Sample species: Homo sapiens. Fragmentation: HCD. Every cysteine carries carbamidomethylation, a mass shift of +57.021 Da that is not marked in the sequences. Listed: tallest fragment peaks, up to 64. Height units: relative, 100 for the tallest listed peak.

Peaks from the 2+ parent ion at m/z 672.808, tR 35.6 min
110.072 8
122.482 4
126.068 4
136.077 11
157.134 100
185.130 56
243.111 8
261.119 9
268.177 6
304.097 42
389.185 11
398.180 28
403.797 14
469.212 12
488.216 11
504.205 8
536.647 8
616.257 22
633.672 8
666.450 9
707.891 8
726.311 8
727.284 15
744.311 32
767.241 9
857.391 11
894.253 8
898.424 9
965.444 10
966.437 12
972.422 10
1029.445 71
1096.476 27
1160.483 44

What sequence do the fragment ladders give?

Given a precursor m/z of 672.808 and a charge of 2+, the neutral mass equals 1343.601 Da.

y series (read from the C-terminus; start 19.018, water plus a proton):
y2 261.119: +242.101 = maybe N + Q; order not shown
y3 398.180: +137.061 = H
y4 469.212: +71.032 = A
y5 616.257: +147.045 = M(+15.99)
y6 744.311: +128.054 = Q
y7 857.391: +113.080 = L/I
y8 972.422: +115.031 = D
y9 1029.445: +57.023 = G
y10 1160.483: +131.038 = M
What is left from the last y ion to MH+: 184.13 = maybe A + L/I; order not shown

b ions, from the N-terminus, starting at a proton (1.007):
b2 185.130: +184.123 = maybe A + L/I; order not shown
b ion 488.216: +303.086 = an unresolved gap

These singly charged ions give only part of the sequence: [184.123]MGDLQM(+15.99)AH[242.101]. L = Leu or Ile.

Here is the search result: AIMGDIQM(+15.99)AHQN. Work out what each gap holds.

184.123: AI, 184.121 by calculation
242.101: QN, 242.102 by calculation
Total: 1343.596 Da calculated, 1343.601 Da from the precursor.

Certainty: very strong
Fragment matches: 110.072 -> imm(H), 157.134 -> a_2, 185.130 -> b_2, 243.111 -> y_2-H2O, 261.119 -> y_2, 304.097 -> int(MGD), 389.185 -> int(IQM(+15.99)), 398.180 -> y_3, 469.212 -> y_4, 488.216 -> b_5, 616.257 -> y_5, 727.284 -> y_6-NH3, 744.311 -> y_6, 857.391 -> y_7, 965.444 -> y_9-CH4SO, 972.422 -> y_8, 1029.445 -> y_9, 1160.483 -> y_10